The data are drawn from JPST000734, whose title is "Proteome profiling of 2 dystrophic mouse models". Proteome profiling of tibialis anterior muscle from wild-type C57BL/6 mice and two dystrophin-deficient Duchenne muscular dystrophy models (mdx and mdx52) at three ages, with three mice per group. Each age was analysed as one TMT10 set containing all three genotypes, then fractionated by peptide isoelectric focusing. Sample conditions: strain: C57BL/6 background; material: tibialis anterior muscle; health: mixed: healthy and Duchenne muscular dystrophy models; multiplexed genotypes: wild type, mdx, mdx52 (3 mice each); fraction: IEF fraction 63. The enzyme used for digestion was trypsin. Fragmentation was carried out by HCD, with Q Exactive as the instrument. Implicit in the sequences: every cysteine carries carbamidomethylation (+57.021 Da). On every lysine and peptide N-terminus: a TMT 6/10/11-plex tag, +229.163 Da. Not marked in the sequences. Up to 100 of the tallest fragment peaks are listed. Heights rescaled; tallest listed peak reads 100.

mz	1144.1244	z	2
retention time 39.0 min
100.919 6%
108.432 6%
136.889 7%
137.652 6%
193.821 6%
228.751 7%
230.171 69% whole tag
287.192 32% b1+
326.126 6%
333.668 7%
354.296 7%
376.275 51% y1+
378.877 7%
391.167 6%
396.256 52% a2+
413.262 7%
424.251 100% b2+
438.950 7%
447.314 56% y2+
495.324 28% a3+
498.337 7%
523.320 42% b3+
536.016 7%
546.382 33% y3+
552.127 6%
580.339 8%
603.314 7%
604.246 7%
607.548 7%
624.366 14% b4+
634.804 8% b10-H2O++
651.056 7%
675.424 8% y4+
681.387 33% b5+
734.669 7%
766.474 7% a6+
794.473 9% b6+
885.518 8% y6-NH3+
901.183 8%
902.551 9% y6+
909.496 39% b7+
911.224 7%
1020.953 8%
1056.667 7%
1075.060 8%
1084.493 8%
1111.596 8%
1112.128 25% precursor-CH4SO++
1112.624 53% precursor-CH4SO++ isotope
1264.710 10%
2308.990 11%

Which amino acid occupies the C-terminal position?
Lysine, K.

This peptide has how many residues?
Length: 17 residues.

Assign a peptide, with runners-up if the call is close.
GHVTGIDM(+15.99)TEVQVEVAK
Reliability: near certain, 99%